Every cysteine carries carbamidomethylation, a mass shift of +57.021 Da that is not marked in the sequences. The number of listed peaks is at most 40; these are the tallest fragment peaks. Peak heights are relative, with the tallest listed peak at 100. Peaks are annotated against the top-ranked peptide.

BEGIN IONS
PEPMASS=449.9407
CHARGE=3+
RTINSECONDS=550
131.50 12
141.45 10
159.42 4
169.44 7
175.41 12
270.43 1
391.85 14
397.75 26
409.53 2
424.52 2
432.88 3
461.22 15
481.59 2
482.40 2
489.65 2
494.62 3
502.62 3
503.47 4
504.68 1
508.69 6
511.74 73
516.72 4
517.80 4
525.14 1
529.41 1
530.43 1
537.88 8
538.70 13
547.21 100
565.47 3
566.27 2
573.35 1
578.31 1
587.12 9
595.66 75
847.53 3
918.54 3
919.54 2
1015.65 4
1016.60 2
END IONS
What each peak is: 595.66 = y10++, 397.75 = y10+++, 131.50 = a2+, 175.41 = y1+, 141.45 = b2-H2O+, 537.88 = b10++, 159.42 = b2+, 494.62 = b9++
Candidate sequences:
1) SARSVILIFSVR	0.95
Modifications: none | Formula: C61H106N18O16 | Calculated mass: 1346.8034 Da | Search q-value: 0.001 | Protein match: YTH domain-containing protein 1 (YTHDC1, Q96MU7) | Observed mass: 1346.800 Da | Order not fixed by the main ion series: S1-A2, R3-F9

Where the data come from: Sample species: Homo sapiens. Protease for the digest: trypsin. Instrument: Q Exactive HF; fragmentation: HCD. Low-resolution MS/MS; allow 0.5 m/z on fragment masses.